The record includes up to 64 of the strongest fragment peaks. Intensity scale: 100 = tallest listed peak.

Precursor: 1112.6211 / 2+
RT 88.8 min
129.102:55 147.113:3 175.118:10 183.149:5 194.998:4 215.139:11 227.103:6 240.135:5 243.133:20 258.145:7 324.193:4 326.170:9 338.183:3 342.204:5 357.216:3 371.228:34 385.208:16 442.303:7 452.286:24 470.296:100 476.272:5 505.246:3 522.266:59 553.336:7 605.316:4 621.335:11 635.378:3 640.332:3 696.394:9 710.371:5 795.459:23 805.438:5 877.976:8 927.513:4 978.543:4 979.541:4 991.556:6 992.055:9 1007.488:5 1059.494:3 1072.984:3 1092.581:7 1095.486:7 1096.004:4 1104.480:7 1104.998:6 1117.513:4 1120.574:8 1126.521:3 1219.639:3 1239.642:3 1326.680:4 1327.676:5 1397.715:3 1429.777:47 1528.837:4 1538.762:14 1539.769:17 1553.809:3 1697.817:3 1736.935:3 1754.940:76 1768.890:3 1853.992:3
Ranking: {"IEKVPEVPLVLSDTVESIEK": "99%"}
Calculated monoisotopic mass: 2223.2250 Da; Precursor error: +1.2 ppm; Share of listed intensity explained: 67%; Backbone bonds with an ion: 12 of 19; Organism: Marchantia polymorpha; Precursor neutral mass: 2223.228 Da; Order not fixed by the main ion series: I1-E2, P5-E6, P8-L9, S12-D13, T14-V15, S17-E19
Assignments:
ion	m/z
y1-H2O	129.10
y1	147.11
a2	215.14
internal PE	227.10
b2	243.13
y2-H2O	258.15
internal VPE	326.17
internal EKV	357.22
b3	371.23
a4	442.30
b4-H2O	452.29
b4	470.30
y4	476.27
y5	605.32
internal PEVPLV	635.38
b6	696.39
b7	795.46
y7	805.44
y16^2	877.98
y17^2	927.51
y18^2	991.56
y18^2 13C	992.06
y9	1007.49
y10	1120.57
y11	1219.64
y13	1429.78
y14	1528.84
y16-H2O	1736.94
y16	1754.94
y17	1853.99

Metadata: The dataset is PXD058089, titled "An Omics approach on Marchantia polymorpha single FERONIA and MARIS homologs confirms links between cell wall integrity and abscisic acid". The material is from Marchantia polymorpha. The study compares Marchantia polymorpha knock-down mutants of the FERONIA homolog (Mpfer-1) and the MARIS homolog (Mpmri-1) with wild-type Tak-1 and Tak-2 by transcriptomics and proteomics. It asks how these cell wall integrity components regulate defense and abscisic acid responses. Experimental condition: run type: fraction series; material: thallus with rhizoids; pooled conditions: Tak-1, Tak-2, Mpfer-1, Mpmri-1; extract: strong cation exchange fractionation; fraction: SCX fraction 7. Protein cleavage by trypsin. Fragmentation was carried out by HCD, with Q Exactive Plus as the instrument.